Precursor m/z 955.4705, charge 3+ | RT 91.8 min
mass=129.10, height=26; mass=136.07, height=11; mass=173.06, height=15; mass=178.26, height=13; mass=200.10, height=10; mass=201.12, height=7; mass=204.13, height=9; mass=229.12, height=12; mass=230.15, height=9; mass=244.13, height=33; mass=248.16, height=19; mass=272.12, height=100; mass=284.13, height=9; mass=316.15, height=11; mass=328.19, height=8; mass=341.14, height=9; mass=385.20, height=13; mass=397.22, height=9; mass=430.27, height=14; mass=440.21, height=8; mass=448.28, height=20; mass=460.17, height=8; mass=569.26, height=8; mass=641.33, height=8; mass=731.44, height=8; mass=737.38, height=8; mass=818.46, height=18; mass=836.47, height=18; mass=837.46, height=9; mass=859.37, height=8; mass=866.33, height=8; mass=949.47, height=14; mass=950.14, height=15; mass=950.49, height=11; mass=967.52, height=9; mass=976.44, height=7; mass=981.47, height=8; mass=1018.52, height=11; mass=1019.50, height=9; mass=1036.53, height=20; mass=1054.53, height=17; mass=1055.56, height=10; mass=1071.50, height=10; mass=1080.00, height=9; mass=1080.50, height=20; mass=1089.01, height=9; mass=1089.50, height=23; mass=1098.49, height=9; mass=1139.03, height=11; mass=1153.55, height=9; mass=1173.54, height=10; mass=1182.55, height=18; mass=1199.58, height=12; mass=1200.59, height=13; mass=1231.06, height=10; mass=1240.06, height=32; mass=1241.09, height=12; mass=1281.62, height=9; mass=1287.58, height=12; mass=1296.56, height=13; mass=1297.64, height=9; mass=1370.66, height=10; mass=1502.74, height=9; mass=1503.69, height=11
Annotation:
y2	204.13
y6	737.38
y11	1281.62
y11^2	641.33
b2	200.10
y1-H2O	129.10
y3-NH3	316.15
b11-NH3	1153.55
precursor-H2O^3	949.47
Shortlist:
- QAIETANKADQLANDTENSLKEFEGK | 0.60
- none of these | 0.40

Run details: Protease for the digest: trypsin. Fragmentation by HCD.